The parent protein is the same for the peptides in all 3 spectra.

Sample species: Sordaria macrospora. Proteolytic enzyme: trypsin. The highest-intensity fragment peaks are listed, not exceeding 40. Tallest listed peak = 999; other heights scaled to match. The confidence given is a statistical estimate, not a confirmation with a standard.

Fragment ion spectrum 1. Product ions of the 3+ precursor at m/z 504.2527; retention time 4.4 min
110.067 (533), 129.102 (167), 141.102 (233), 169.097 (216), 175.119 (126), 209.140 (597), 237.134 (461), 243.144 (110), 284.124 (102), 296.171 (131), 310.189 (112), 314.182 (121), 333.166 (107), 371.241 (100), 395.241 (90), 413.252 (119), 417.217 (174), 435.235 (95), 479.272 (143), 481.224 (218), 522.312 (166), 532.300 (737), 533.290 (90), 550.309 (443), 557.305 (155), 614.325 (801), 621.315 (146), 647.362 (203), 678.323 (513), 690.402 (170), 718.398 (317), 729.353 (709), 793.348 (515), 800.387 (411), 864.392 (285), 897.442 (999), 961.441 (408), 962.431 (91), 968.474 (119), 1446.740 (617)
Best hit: HVNKAPAN[Deamidated]GGELM[Oxidation]R
P(correct): 99%
Labelled peaks:
110.067 533 b2-H2O++
129.102 167 ?
141.102 233 internal AP-CO
169.097 216 internal AP
175.119 126 y1+
209.140 597 a2+
237.134 461 b2+
243.144 110 internal NK
284.124 102 internal PAN[Deamidated]
296.171 131 ?
310.189 112 ?
314.182 121 internal NKA
333.166 107 b3-H2O+
371.241 100 y3-CH4SO+
395.241 90 ?
413.252 119 internal VNKA
417.217 174 b8++
435.235 95 y3+
479.272 143 b4+
481.224 218 y9++
522.312 166 a5+
532.300 737 b5-H2O+
533.290 90 ?
550.309 443 b5+
557.305 155 y5-CH4SO+
614.325 801 y6-CH4SO+
621.315 146 ?
647.362 203 b6+
678.323 513 y6+
690.402 170 a7+
718.398 317 b7+
729.353 709 y7-CH4SO+
793.348 515 y7+
800.387 411 y8-CH4SO+
864.392 285 y8+
897.442 999 y9-CH4SO+
961.441 408 y9+
962.431 91 ?
968.474 119 y10-CH4SO+
1446.740 617 ?

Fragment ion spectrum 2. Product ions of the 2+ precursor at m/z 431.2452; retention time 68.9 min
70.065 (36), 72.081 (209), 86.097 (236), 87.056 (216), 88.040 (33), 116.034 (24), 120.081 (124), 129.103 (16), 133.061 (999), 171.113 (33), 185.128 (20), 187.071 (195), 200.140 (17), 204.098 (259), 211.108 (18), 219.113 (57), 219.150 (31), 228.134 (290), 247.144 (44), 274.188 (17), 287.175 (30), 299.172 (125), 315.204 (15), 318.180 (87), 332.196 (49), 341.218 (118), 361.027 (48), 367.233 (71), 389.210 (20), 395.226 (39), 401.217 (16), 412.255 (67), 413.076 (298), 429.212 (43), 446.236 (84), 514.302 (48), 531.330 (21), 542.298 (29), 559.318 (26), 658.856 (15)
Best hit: LNLAFVAN
P(correct): 99%
Labelled peaks:
70.065 36 ?
72.081 209 V immonium
86.097 236 L/I immonium
87.056 216 N immonium
88.040 33 ?
116.034 24 y1-NH3+
120.081 124 F immonium
129.103 16 ?
133.061 999 y1+
171.113 33 internal VA
185.128 20 internal LA
187.071 195 y2-NH3+
200.140 17 a2+
204.098 259 y2+
211.108 18 b2-NH3+
219.113 57 internal AF
219.150 31 internal FV-CO
228.134 290 b2+
247.144 44 internal FV
274.188 17 ?
287.175 30 ?
299.172 125 internal NLA
315.204 15 ?
318.180 87 internal AFV
332.196 49 internal LAF
341.218 118 b3+
361.027 48 ?
367.233 71 ?
389.210 20 ?
395.226 39 b4-NH3+
401.217 16 ?
412.255 67 b4+
413.076 298 ?
429.212 43 ?
446.236 84 internal NLAF
514.302 48 ?
531.330 21 a5+
542.298 29 b5-NH3+
559.318 26 b5+
658.856 15 ?

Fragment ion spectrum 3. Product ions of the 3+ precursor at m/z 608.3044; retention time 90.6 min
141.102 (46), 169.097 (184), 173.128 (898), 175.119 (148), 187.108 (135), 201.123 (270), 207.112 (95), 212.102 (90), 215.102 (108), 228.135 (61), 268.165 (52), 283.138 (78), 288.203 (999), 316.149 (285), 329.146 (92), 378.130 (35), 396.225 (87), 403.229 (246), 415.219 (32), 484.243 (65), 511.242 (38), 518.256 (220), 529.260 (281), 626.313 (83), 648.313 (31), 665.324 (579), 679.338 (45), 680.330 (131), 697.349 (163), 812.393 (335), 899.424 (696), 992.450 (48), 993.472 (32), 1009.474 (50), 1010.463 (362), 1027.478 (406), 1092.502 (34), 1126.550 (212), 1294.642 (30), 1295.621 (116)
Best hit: SLDVNPAVQSFFDDLR
P(correct): 99%
Labelled peaks:
141.102 46 internal PA-CO
169.097 184 internal PA
173.128 898 a2+
175.119 148 y1+
187.108 135 internal DV-CO
201.123 270 b2+
207.112 95 ?
212.102 90 internal NP
215.102 108 internal DV
228.135 61 internal VQ
268.165 52 internal PAV
283.138 78 internal NPA
288.203 999 y2+
316.149 285 b3+
329.146 92 internal DVN
378.130 35 internal FDD
396.225 87 internal PAVQ
403.229 246 y3+
415.219 32 b4+
484.243 65 ?
511.242 38 ?
518.256 220 y4+
529.260 281 b5+
626.313 83 b6+
648.313 31 ?
665.324 579 y5+
679.338 45 b7-H2O+
680.330 131 b7-NH3+
697.349 163 b7+
812.393 335 y6+
899.424 696 y7+
992.450 48 ?
993.472 32 ?
1009.474 50 y8-H2O+
1010.463 362 y8-NH3+
1027.478 406 y8+
1092.502 34 ?
1126.550 212 y9+
1294.642 30 y11+
1295.621 116 ?

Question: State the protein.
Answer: Fimbrin (SMACR_06170, A0A8S8ZRL9).

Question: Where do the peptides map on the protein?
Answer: LNLAFVAN (379-386), SLDVNPAVQSFFDDLR (425-440), HVNKAPANGGELMR (461-474).

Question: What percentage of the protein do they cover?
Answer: Coverage = 38/649 residues = 6%.